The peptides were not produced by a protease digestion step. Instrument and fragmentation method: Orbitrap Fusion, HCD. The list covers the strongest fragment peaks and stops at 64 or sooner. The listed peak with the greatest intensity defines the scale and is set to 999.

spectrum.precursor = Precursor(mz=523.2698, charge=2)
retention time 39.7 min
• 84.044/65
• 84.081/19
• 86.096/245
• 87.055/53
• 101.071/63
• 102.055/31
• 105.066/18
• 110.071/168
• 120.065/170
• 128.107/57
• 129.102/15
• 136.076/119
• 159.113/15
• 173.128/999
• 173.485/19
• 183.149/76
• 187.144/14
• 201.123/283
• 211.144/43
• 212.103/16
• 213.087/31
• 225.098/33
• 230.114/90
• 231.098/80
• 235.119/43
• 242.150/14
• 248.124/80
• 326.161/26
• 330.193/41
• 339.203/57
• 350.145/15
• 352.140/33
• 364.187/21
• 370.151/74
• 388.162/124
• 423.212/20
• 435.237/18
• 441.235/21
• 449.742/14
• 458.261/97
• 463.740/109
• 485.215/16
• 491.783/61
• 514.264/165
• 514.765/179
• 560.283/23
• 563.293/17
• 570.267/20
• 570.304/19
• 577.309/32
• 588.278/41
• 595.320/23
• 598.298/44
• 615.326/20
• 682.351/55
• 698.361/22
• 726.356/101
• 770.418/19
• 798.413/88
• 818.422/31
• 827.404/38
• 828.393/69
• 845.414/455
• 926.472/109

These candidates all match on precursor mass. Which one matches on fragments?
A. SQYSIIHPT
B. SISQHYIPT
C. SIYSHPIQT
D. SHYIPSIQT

Candidate C, SIYSHPIQT. Looking at matched b and y ions, we get 3 for A, 6 for B, 13 for C and 8 for D.

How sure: very high, 99%
Identified fragments: a2 at 173.128; y7 at 845.414; b2 at 201.123; L/I immonium at 86.096; p-H2O²⁺ isotope at 514.765; y1 at 120.065; H immonium at 110.071; p-H2O²⁺ at 514.264; YSH internal at 388.162; Y immonium at 136.076; b8 at 926.472; b8²⁺ at 463.740; y4 at 458.261; y2-H2O at 230.114; b7 at 798.413; y2-NH3 at 231.098; y2 at 248.124; PI-CO internal at 183.149; YSH-H2O internal at 370.151; y7-NH3 at 828.393; Q-NH3 immonium at 84.044; Q immonium at 101.071; PIQ internal at 339.203; y6 at 682.351; PI internal at 211.144; HP internal at 235.119; b5 at 588.278; y7-H2O at 827.404; SH internal at 225.098; y5-H2O at 577.309; y1-H2O at 102.055; y5 at 595.320; a5 at 560.283; y4-NH3 at 441.235; b3 at 364.187; y7²⁺ at 423.212; b5-H2O at 570.267; a7 at 770.418; SHPI internal at 435.237; YSHP internal at 485.215; IQ internal at 242.150